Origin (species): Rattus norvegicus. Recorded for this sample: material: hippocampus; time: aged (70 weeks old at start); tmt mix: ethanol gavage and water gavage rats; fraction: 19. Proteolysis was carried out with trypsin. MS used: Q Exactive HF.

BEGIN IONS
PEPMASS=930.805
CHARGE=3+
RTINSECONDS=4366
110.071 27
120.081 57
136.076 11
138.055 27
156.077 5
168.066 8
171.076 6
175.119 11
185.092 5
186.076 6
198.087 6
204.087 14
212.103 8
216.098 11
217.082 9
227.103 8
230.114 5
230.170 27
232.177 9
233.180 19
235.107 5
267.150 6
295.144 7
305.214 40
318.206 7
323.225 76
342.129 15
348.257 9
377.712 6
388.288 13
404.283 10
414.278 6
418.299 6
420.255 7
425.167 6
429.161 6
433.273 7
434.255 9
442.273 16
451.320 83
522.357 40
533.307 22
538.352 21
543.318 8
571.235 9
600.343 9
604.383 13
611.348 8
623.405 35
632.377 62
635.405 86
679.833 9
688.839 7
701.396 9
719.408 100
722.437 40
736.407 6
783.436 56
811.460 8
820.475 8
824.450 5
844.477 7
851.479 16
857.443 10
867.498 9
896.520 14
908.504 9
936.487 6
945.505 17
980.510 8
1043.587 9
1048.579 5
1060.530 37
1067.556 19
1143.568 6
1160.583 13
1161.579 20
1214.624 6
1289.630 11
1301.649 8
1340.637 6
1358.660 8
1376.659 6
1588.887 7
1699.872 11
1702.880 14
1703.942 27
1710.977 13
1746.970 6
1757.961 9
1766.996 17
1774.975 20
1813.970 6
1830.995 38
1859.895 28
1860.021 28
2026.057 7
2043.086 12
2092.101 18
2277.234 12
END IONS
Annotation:
120.081 → imm(F)
305.214 → intact tag
318.206 → y3^2
342.129 → internal PED
429.161 → internal SPED
451.320 → y1
533.307 → b2
538.352 → y2
571.235 → internal PEDTQ
604.383 → a3
632.377 → b3
635.405 → y3
701.396 → b4-18
719.408 → b4
722.437 → y4
851.479 → y5
945.505 → b6
1060.530 → b7
1067.556 → y7
1143.568 → b8-18
1161.579 → b8
1214.624 → y8
1289.630 → b9
1301.649 → y9
1358.660 → b10-18
1376.659 → b10
ID: [TMTpro]-PMVSPEDTQSLSFSEESPSK[TMTpro] (confidence 99%)
PTMs: a TMTpro tag on the N-terminus and a TMTpro tag on K20 | Formula: C108[13C]14H194N24[15N]4O43S | Monoisotopic mass: 2789.3926 Da | Backbone bonds with an ion: 16 of 19 | Neutral mass: 2789.393 Da | Termini: one end was not made by the enzyme | Stretches of unproven order: P1-M2, P5-E6, S14-E15